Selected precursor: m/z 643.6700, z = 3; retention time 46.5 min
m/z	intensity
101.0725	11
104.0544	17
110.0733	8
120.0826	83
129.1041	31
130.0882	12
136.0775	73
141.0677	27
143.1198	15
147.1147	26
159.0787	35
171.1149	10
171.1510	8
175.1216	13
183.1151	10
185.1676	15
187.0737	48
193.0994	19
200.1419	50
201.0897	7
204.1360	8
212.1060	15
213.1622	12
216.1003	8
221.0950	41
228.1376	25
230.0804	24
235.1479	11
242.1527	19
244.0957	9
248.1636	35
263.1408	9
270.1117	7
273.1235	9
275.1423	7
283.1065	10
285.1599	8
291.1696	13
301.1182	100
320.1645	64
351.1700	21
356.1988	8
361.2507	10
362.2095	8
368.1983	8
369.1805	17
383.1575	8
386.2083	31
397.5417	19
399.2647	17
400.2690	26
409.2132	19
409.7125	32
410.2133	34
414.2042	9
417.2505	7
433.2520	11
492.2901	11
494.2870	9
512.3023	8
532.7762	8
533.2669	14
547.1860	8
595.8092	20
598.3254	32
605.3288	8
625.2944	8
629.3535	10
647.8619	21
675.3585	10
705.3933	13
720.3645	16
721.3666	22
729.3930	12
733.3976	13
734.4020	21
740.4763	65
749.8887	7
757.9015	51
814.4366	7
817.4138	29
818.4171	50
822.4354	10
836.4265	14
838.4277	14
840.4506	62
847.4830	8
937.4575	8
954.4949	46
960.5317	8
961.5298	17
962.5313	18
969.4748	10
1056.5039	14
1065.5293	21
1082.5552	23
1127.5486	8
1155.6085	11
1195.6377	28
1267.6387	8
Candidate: ADNIGYVLQNPNHMITK isolated at M+1, probable
Calculated mass: 1926.9622 Da | Explained intensity: 45% | Bonds covered: 14 of 16 | Precursor neutral mass: 1927.988 Da (M+1 peak) | Order not shown by the fragments: A1-D2, P11-N12
Annotated peaks: 101.07 = immonium Q, 104.05 = immonium M, 110.07 = immonium H, 129.10 = y1-H2O, 130.09 = y1-NH3, 136.08 = immonium Y, 147.11 = y1, 159.08 = a2, 187.07 = b2, 248.16 = y2, 273.12 = a3, 283.11 = b3-H2O, 285.16 = internal NIG, 301.12 = b3, 320.16 = internal GYV, 356.20 = internal LQN, 361.25 = y3, 383.16 = internal NHM, 386.21 = a4, 414.20 = b4, 433.25 = internal IGYV, 492.29 = y4, 532.78 = y9-H2O++, 533.27 = y9-NH3++, 598.33 = y10++, 629.35 = y5, 647.86 = y11++, 729.39 = y12++, 757.90 = y13++, 814.44 = y14++, 822.44 = y7-H2O, 840.45 = y7, 954.49 = y8, 1065.53 = y9-NH3, 1082.56 = y9, 1195.64 = y10
Likely also present: MGDNEPILLER (2+, m/z 643.83): 175.12 = y1, 417.25 = y3, 547.19 = b5, 740.48 = y6, 1155.61 = y10

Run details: Recorded for this sample: material: bacterial cells; medium: meat simulation medium; time: exponential growth phase. The proteins underwent trypsin digestion. Fragmentation was carried out by HCD, with Q Exactive HF-X as the instrument.